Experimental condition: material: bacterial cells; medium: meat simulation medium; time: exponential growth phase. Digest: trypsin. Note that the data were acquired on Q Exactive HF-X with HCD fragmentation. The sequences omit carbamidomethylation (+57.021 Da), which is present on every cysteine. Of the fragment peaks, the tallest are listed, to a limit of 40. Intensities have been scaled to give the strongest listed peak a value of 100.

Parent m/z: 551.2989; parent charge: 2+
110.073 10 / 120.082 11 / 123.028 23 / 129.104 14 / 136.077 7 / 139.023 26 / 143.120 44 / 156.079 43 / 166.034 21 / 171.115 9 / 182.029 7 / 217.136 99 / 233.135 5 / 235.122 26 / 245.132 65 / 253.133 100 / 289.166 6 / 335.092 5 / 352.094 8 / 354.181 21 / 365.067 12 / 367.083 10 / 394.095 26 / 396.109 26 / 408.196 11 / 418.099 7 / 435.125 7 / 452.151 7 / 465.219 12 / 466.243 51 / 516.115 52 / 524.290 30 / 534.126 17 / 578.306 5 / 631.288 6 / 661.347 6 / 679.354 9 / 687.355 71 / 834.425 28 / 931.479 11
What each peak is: 110.073 = immonium H | 120.082 = immonium F | 136.077 = immonium Y | 143.120 = a2 | 156.079 = y1 | 171.115 = b2 | 217.136 = PF-28 internal | 235.122 = y2-18 | 245.132 = PF internal | 253.133 = y2 | 354.181 = y3 | 408.196 = PFY internal | 465.219 = PFYG internal | 466.243 = y8(2+) | 524.290 = y5 | 578.306 = b5 | 679.354 = PFYGIT internal | 687.355 = y6 | 834.425 = y7 | 931.479 = y8
Interpretation: GIPFYGITPH
Confidence in the match: almost certain
Mods: none
Molecular formula: C54H76N12O13
Mass error: +16.1 ppm
Bonds covered: 7 of 9
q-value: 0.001
Species: Carnobacterium maltaromaticum
Precursor neutral mass: 1100.583 Da
Cleavage: one end was not made by the enzyme